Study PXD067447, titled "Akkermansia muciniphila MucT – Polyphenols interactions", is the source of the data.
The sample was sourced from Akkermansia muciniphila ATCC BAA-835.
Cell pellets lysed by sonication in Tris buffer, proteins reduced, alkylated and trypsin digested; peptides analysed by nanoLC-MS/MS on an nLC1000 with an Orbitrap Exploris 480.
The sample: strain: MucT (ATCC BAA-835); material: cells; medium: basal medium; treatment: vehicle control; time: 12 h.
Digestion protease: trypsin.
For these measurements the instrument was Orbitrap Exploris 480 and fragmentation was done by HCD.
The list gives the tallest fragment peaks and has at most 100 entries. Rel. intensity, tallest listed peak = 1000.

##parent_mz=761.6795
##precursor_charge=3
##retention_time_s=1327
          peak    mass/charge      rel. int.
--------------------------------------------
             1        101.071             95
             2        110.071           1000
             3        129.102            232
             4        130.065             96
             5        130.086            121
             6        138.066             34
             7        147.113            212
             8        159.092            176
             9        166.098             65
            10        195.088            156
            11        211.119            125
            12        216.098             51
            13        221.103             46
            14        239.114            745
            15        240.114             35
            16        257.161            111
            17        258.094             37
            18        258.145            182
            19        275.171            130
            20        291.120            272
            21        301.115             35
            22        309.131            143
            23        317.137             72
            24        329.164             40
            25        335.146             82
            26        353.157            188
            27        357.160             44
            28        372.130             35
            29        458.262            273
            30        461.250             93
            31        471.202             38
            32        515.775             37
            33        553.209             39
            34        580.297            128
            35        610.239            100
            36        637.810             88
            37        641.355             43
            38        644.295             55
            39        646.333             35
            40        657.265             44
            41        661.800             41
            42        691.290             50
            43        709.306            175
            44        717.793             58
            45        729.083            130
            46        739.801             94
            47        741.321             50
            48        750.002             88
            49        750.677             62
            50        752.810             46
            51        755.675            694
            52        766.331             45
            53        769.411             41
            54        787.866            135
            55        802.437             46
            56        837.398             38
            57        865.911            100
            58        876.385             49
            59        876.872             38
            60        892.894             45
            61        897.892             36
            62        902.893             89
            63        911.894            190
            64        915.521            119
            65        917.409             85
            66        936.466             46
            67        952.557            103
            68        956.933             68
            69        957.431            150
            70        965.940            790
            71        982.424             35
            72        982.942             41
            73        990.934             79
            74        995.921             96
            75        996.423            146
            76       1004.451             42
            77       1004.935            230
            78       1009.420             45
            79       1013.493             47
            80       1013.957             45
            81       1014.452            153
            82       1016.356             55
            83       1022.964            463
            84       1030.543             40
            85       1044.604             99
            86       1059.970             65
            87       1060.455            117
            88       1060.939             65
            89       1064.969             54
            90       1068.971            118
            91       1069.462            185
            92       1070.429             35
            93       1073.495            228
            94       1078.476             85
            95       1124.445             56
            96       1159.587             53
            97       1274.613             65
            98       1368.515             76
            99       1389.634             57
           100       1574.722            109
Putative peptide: HTNPCGVGQDDEDLRNAWQK (firm, 99%)
Mods: none
Elemental formula: C94H143N31O34S
Calculated monoisotopic mass: 2282.0134 Da
Error: +1.4 ppm
Bond coverage: 18 of 19
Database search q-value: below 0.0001
From protein: Bifunctional purine biosynthesis protein PurH (purH, B2URE6)
Position in protein: 270-289
Species: Akkermansia muciniphila
Order not fixed by the main ion series: N16-A17
Peak identities:
Imm-Q: 101.071
Imm-H: 110.071
y1-H2O: 129.102
y1-NH3: 130.086
y1: 147.113
Imm-W: 159.092
a2: 211.119
TN internal: 216.098
b2-H2O: 221.103
b2: 239.114
b2 isotope: 240.114
y2-H2O: 257.161
PCG internal: 258.094
y2-NH3: 258.145
y2: 275.171
GQD internal: 301.115
b3-H2O: 335.146
b3: 353.157
PCGV internal: 357.160
y7 2+: 458.262
y3: 461.250
y8 2+: 515.775
y9 2+: 580.297
b6: 610.239
y10 2+: 637.810
y17 3+: 644.295
y5: 646.333
b7: 709.306
parent-H2O 3+: 755.675
b8: 766.331
y13 2+: 787.866
y6: 802.437
y14 2+: 837.398
y15 2+: 865.911
b17-H2O 2+: 902.893
b17 2+: 911.894
y7: 915.521
y16 2+: 917.409
y17-H2O 2+: 956.933
y17-NH3 2+: 957.431
y17 2+: 965.940
b18-H2O 2+: 995.921
b18-NH3 2+: 996.423
b18 2+: 1004.935
b10: 1009.420
y18-H2O 2+: 1013.957
y18-NH3 2+: 1014.452
y18 2+: 1022.964
y8: 1030.543
b19-NH3 2+: 1060.455
y19-NH3 2+: 1064.969
b19 2+: 1068.971
y19 2+: 1073.495
b11: 1124.445
y9: 1159.587
y10: 1274.613
b13: 1368.515
y11: 1389.634
y13: 1574.722